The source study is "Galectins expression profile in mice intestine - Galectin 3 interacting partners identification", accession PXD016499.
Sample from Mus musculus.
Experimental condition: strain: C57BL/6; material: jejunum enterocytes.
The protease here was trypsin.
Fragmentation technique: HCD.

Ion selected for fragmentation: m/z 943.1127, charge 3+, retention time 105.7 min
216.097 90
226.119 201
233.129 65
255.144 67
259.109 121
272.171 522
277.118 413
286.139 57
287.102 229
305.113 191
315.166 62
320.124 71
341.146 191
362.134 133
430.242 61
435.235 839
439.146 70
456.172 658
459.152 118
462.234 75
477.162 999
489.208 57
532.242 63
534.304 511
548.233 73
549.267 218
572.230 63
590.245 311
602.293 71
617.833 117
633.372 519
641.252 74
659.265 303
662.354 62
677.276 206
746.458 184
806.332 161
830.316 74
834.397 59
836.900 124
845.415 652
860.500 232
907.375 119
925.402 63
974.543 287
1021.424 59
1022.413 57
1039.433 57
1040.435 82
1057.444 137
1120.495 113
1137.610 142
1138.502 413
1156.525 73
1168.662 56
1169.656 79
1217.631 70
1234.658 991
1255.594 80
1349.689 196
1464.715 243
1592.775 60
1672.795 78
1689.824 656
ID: [+42.0106]-DFGDLSFTNVPQDDPYNNLVVYPR
Chance of being right: 75%
Peaks accounted for:
272.171  y2
435.235  y3
534.304  y4
633.372  y5
746.458  y6
860.500  y7
974.543  y8
1137.610  y9
1234.658  y10
617.833  y10 2+
1349.689  y11
1464.715  y12
1592.775  y13
1689.824  y14
845.415  y14 2+
305.113  b2
362.134  b3
477.162  b4
590.245  b5
677.276  b6
925.402  b8
1039.433  b9
1138.502  b10
255.144  y2-NH3
1217.631  y10-NH3
1672.795  y14-NH3
836.900  y14-NH3 2+
287.102  b2-H2O
459.152  b4-H2O
572.230  b5-H2O
659.265  b6-H2O
806.332  b7-H2O
907.375  b8-H2O
1021.424  b9-H2O
1022.413  b9-NH3
1120.495  b10-H2O
277.118  a2
216.097  int(TN)
226.119  int(PQ)
286.139  int(GDL)
315.166  int(TNV)
320.124  int(FGD)
341.146  int(PQD)
456.172  int(PQDD)
462.234  int(FTNV)
489.208  int(PYNN)
602.293  int(PYNNL)